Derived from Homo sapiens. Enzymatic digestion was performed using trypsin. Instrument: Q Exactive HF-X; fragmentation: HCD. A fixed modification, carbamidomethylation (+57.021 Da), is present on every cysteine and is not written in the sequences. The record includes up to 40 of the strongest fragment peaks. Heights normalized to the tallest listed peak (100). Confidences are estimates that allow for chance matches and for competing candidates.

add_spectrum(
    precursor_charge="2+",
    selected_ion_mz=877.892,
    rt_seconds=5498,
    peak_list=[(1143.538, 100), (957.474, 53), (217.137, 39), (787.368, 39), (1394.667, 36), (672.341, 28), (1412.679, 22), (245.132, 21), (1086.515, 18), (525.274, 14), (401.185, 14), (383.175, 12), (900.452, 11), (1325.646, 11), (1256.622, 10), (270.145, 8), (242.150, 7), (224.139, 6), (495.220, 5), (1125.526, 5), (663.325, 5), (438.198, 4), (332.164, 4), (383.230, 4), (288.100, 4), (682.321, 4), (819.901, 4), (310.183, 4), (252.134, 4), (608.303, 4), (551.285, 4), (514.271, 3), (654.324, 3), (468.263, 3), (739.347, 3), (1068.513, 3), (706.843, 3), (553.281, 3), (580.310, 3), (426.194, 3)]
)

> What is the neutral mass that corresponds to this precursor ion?
It is 1753.769 Da, since (m/z − 1.00728) × 2 gives that value.

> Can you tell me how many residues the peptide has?
It has 15 residues.

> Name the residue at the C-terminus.
Arginine (R)

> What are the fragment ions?
- a2, 217.137
- b2, 245.132
- y2, 310.183
- b3, 332.164
- b4-H3PO4, 401.185
- b5-H3PO4, 514.271
- y4, 525.274
- y5-H2O, 654.324
- y12-H3PO4^2, 663.325
- y5, 672.341
- y13-H3PO4^2, 706.843
- y6, 787.368
- y7, 900.452
- y8, 957.474
- y9-H2O, 1068.513
- y9, 1086.515
- y10-H2O, 1125.526
- y10, 1143.538
- y11, 1256.622
- y12-H3PO4, 1325.646
- y13-H3PO4, 1412.679

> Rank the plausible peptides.
IMSS[Phospho]IGEGIDFSQER[Label:13C(6)]
Probability correct: 99%

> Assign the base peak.
m/z 1143.538 is labelled y10, which refers to the last 10 residues (GEGIDFSQER), charge 1+.